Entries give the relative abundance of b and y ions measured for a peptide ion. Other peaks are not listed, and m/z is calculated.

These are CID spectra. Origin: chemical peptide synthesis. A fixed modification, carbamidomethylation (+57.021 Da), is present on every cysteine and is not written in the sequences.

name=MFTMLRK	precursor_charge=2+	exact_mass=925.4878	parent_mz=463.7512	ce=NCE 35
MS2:
147.113 ... 0.020 <y1>
279.116 ... 0.190 <b2>
303.214 ... 0.040 <y2>
324.697 ... 0.120 <y5++>
380.164 ... 0.090 <b3>
390.698 ... 0.030 <b6++>
398.231 ... 0.230 <y6++>
416.298 ... 0.110 <y3>
547.338 ... 0.200 <y4>
648.386 ... 1.000 <y5>
780.390 ... 0.100 <b6>
795.455 ... 0.170 <y6>
//

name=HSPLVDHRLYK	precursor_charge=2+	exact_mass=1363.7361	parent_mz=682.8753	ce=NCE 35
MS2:
225.098 ... 0.208 <b2>
570.830 ... 0.417 <y9++>
609.823 ... 0.708 <b10++>
614.346 ... 0.250 <y10++>
649.330 ... 0.625 <b6>
716.420 ... 1.000 <y5>
831.447 ... 0.125 <y6>
930.516 ... 0.042 <y7>
1140.652 ... 0.792 <y9>
//

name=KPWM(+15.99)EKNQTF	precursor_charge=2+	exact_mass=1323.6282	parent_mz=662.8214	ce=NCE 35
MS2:
226.155 ... 0.371 <b2>
267.134 ... 0.082 <y2>
344.660 ... 0.041 <b5++>
395.193 ... 0.072 <y3>
412.234 ... 0.113 <b3>
457.208 ... 0.052 <y7++>
465.729 ... 0.052 <b7++>
509.235 ... 0.062 <y4>
529.758 ... 0.371 <b8++>
550.247 ... 0.082 <y8++>
559.270 ... 0.082 <b4>
580.282 ... 1.000 <b9++>
598.774 ... 0.722 <y9++>
637.330 ... 0.175 <y5>
688.312 ... 0.196 <b5>
766.373 ... 0.113 <y6>
816.407 ... 0.258 <b6>
913.408 ... 0.278 <y7>
930.450 ... 0.113 <b7>
1058.509 ... 0.103 <b8>
1099.488 ... 0.381 <y8>
1196.541 ... 0.134 <y9>
//

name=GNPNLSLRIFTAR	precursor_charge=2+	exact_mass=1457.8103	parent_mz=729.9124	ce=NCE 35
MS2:
246.156 ... 0.091 <y2>
347.204 ... 0.114 <y3>
383.167 ... 0.045 <b4>
482.290 ... 0.091 <y8++>
483.280 ... 0.045 <b9++>
494.272 ... 0.364 <y4>
496.251 ... 0.136 <b5>
538.832 ... 0.273 <y9++>
556.814 ... 0.045 <b10++>
583.283 ... 0.068 <b6>
595.854 ... 0.091 <y10++>
607.356 ... 0.477 <y5>
642.857 ... 0.023 <b12++>
644.380 ... 1.000 <y11++>
696.367 ... 0.068 <b7>
701.402 ... 0.182 <y12++>
763.457 ... 0.045 <y6>
852.469 ... 0.273 <b8>
876.541 ... 0.068 <y7>
963.573 ... 0.250 <y8>
965.553 ... 0.114 <b9>
1076.657 ... 0.045 <y9>
1112.621 ... 0.182 <b10>
1213.669 ... 0.136 <b11>
1284.706 ... 0.591 <b12>
1287.753 ... 0.045 <y11>
//

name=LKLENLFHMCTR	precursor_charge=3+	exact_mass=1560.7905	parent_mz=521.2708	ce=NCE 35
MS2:
242.186 ... 0.060 <b2>
242.660 ... 0.020 <b4++>
352.652 ... 0.040 <y5++>
355.270 ... 0.010 <b3>
426.186 ... 0.020 <y6++>
436.197 ... 0.030 <y3>
484.313 ... 0.100 <b4>
498.287 ... 0.030 <b8++>
539.750 ... 0.060 <y8++>
567.238 ... 0.050 <y4>
604.271 ... 0.110 <y9++>
660.813 ... 1.000 <y10++>
704.297 ... 0.050 <y5>
711.440 ... 0.010 <b6>
724.860 ... 0.050 <y11++>
851.365 ... 0.020 <y6>
858.508 ... 0.020 <b7>
//

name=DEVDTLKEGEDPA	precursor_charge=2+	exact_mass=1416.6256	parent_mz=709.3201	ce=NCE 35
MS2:
245.077 ... 0.140 <b2>
302.135 ... 0.220 <y3>
344.145 ... 0.080 <b3>
431.177 ... 0.040 <y4>
459.172 ... 0.080 <b4>
488.199 ... 0.070 <y5>
560.220 ... 0.130 <b5>
587.285 ... 0.170 <y11++>
616.270 ... 0.040 <b11++>
617.241 ... 0.270 <y6>
651.807 ... 0.030 <y12++>
664.796 ... 0.180 <b12++>
673.304 ... 0.470 <b6>
745.336 ... 0.740 <y7>
801.399 ... 0.060 <b7>
858.420 ... 0.220 <y8>
930.441 ... 0.150 <b8>
959.468 ... 0.210 <y9>
987.463 ... 0.140 <b9>
1074.495 ... 0.380 <y10>
1116.505 ... 0.470 <b10>
1173.563 ... 0.090 <y11>
1231.532 ... 1.000 <b11>
//

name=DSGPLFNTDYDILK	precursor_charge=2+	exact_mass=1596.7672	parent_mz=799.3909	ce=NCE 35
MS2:
260.088 ... 0.030 <b3>
357.140 ... 0.010 <b4>
373.281 ... 0.030 <y3>
470.225 ... 0.110 <b5>
488.308 ... 0.060 <y4>
617.293 ... 0.340 <b6>
651.371 ... 0.100 <y5>
698.361 ... 0.770 <y12++>
731.336 ... 0.060 <b7>
741.877 ... 0.080 <y13++>
766.398 ... 0.100 <y6>
832.384 ... 0.030 <b8>
867.446 ... 0.250 <y7>
947.411 ... 0.040 <b9>
981.489 ... 1.000 <y8>
1110.474 ... 0.050 <b10>
1128.557 ... 0.550 <y9>
1225.501 ... 0.040 <b11>
1241.641 ... 0.030 <y10>
1338.585 ... 0.110 <b12>
1451.669 ... 0.070 <b13>
//

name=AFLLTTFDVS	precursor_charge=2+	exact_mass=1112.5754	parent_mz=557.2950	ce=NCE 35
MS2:
205.118 ... 0.039 <y2>
219.113 ... 0.052 <b2>
320.145 ... 0.091 <y3>
332.197 ... 0.208 <b3>
445.281 ... 0.649 <b4>
467.214 ... 0.481 <y4>
546.329 ... 0.701 <b5>
568.261 ... 0.610 <y5>
647.376 ... 0.377 <b6>
669.309 ... 1.000 <y6>
782.393 ... 0.156 <y7>
794.445 ... 0.208 <b7>
895.477 ... 0.039 <y8>
909.472 ... 0.221 <b8>
1008.540 ... 0.623 <b9>
//

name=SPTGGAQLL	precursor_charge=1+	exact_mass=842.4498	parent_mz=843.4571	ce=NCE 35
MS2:
373.245 ... 0.020 <y3>
400.183 ... 0.030 <b5>
471.220 ... 0.130 <b6>
558.325 ... 0.070 <y6>
599.278 ... 0.320 <b7>
659.372 ... 0.150 <y7>
712.362 ... 1.000 <b8>
756.425 ... 0.030 <y8>
//